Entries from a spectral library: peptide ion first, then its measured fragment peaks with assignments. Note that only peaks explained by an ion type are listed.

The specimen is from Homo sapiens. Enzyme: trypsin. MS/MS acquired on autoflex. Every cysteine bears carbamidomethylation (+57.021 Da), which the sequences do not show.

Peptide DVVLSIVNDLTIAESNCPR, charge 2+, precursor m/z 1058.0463
[215.10,9%] b2,[314.17,22%] b3,[409.24,10%] b4-18,[427.25,24%] b4,[432.20,16%] y3
[496.28,17%] b5-18,[514.29,38%] b5,[529.22,7%] y4-17,[546.25,7%] y4,[609.36,47%] b6-18
[627.37,25%] b6,[633.27,32%] y5,[726.44,38%] b7,[762.32,33%] y6,[822.46,10%] b8-18
[833.36,100%] y7,[946.44,20%] y8,[1047.50,12%] y9,[1049.04,8%] precursor-18^2,[1050.58,18%] b10-18
[1068.59,9%] b10,[1152.63,7%] b11-17,[1160.57,11%] y10,[1169.64,7%] b11,[1170.65,7%] b11+i
[1275.60,13%] y11,[1353.77,11%] b13,[1389.66,8%] y12
How sure: near certain, 99%

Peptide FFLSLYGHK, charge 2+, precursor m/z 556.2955
[267.15,33%] a2,[284.17,6%] y2,[295.14,27%] b2,[314.21,5%] int(LSL),[364.19,8%] int(SLY)
[471.24,6%] int(LYGH),[504.26,20%] y4,[617.34,4%] y5,[704.37,87%] y6,[799.45,5%] y7-18
[817.46,100%] y7,[828.44,7%] b7,[946.50,4%] y8-18,[964.53,31%] y8
How sure: near certain, 99%